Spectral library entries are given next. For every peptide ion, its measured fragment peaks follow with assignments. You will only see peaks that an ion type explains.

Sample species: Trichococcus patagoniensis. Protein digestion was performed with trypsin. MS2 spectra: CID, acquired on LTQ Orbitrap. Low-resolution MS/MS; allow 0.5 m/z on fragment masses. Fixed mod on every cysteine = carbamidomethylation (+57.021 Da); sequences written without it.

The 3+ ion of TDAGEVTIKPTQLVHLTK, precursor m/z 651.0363
216.88 = 7.39 = b2 | 456.00 = 3.74 = b5-H2O | 474.08 = 8.54 = b5
518.66 = 5.53 = y9++ | 573.07 = 4.45 = b6 | 579.12 = 11.18 = y16+++ or y5-H2O
582.78 = 9.13 = y10++ | 639.19 = 18.79 = y11++ | 690.02 = 40.99 = y12++
739.42 = 60.89 = y13++ | 804.15 = 12.08 = y14++ | 832.36 = 50.63 = y15++
852.37 = 4.08 = b16++ | 868.14 = 100.00 = y16++ | 903.02 = 2.80 = b17++
925.60 = 7.72 = y17++ | 1036.42 = 10.10 = y9
Confidence: 0.99

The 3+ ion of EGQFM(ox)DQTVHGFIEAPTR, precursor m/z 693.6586
297.04 = 15.99 = b3-H2O | 444.01 = 34.38 = y4 | 444.86 = 4.97 = y4 isotope
462.09 = 4.45 = b4 | 514.23 = 12.72 = y9++ | 563.95 = 8.62 = y10++
573.36 = 31.20 = y5 | 574.19 = 4.88 = y5 isotope | 591.11 = 27.29 = b5-H2O
614.32 = 41.72 = y11++ | 678.24 = 18.57 = y12++ | 686.21 = 12.24 = y6
727.15 = 8.83 = y13-H2O++ or y13-NH3++ | 735.98 = 100.00 = y13++ | 744.71 = 17.82 = b13-H2O++
753.76 = 3.86 = b13++ | 809.38 = 62.60 = y14++ | 818.32 = 9.69 = b14++
833.47 = 3.38 = y7 | 834.13 = 7.56 = b7-H2O | 844.67 = 8.86 = b15-H2O++
882.92 = 65.53 = y15++ | 890.45 = 2.87 = y8 | 1027.26 = 6.16 = y9
1375.40 = 11.84 = b12-H2O
Confidence: 0.99

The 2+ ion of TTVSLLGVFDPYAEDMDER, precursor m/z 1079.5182
597.35 = 3.52 = b6-H2O | 615.15 = 9.92 = b6 | 665.42 = 8.39 = y5
794.14 = 8.94 = y6 | 918.55 = 7.37 = b9 | 978.38 = 3.93 = y17++
1125.36 = 30.47 = y9 | 1126.35 = 11.08 = y9 isotope | 1240.34 = 65.23 = y10
1241.47 = 5.09 = y10 isotope | 1369.43 = 3.02 = y11-H2O | 1387.33 = 100.00 = y11
1469.50 = 3.61 = y12-NH3 | 1543.35 = 37.84 = y13 | 1739.57 = 2.95 = b16
Confidence: 0.99